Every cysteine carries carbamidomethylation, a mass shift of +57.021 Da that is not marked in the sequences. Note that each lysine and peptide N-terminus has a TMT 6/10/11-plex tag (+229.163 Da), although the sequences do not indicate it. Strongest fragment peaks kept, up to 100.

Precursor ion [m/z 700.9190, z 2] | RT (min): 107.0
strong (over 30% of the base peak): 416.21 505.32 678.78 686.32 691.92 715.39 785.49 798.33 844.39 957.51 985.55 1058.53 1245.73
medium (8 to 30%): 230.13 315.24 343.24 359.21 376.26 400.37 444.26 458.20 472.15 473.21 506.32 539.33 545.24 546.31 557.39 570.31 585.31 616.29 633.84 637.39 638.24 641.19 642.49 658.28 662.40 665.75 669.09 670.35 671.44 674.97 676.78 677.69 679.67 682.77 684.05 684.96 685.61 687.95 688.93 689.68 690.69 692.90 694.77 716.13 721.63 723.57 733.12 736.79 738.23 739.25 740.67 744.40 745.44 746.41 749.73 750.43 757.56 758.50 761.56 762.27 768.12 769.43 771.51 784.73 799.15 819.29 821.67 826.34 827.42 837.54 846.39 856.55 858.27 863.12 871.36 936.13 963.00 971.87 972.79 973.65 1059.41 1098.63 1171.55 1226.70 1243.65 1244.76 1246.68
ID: LTIEVAELQR (0.99)
Elemental formula: C59[13C]4H110N15[15N]O19 | Theoretical neutral mass: 1399.8238 Da | Bonds covered: 9 of 9 | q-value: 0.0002 | From protein: Cingulin-like protein 1 (CGNL1, Q0VF96) | Protein positions: 619-628 | Species: Homo sapiens
Peak annotations:
ion	m/z
a1	315.24
b1	343.24
y3	416.21
b2	444.26
b3-H2O	539.33
y4	545.24
b3	557.39
y5	616.29
b4	686.32
precursor-H2O++	691.92
y6	715.39
b5	785.49
y7	844.39
b6	856.55
y8	957.51
b7	985.55
y9	1058.53
y9 isotope	1059.41
b8	1098.63
b9	1226.70

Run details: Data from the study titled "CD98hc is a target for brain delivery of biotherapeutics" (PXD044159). Sample source (organism): Homo sapiens. Peptides were produced with trypsin as the protease. Precursors were fragmented using CID; instrument: Orbitrap Fusion. Fragment tolerance: 0.5 m/z.